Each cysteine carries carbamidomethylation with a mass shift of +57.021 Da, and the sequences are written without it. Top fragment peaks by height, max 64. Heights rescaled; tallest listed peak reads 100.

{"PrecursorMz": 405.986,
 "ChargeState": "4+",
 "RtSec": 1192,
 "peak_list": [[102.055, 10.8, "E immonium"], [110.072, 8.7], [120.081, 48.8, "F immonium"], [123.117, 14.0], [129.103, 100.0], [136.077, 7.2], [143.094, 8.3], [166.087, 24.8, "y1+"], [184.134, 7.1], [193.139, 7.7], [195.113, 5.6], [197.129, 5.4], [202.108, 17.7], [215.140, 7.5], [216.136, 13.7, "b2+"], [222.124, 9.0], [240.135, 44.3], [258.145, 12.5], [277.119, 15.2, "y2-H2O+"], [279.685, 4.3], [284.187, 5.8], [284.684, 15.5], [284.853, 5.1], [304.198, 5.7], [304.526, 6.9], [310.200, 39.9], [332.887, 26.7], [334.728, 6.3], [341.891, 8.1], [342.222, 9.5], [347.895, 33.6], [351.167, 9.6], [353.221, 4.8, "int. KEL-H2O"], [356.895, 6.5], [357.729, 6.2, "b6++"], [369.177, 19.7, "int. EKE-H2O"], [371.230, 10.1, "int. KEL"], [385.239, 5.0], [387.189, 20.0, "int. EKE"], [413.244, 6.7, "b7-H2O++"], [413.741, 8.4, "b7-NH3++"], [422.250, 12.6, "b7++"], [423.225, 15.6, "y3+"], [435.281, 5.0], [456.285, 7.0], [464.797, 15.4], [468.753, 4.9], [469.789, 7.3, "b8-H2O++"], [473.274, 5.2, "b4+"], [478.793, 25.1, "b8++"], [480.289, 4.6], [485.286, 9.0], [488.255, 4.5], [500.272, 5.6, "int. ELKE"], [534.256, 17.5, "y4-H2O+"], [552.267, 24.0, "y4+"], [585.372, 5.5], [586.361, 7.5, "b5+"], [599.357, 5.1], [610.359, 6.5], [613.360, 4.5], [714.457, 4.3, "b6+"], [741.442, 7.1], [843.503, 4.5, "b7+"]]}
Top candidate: SKKELKELLEKEF
Match confidence: 0.99
Also possible: none in contention
Modifications: none; Monoisotopic mass: 1619.9134 Da; Explained intensity: 38%; Bond coverage: 9 of 12; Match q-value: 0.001; Precursor neutral mass: 1619.915 Da

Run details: The biological material was derived from Homo sapiens. Peptides were generated by digestion with chymotrypsin. Instrument | Orbitrap Fusion Lumos.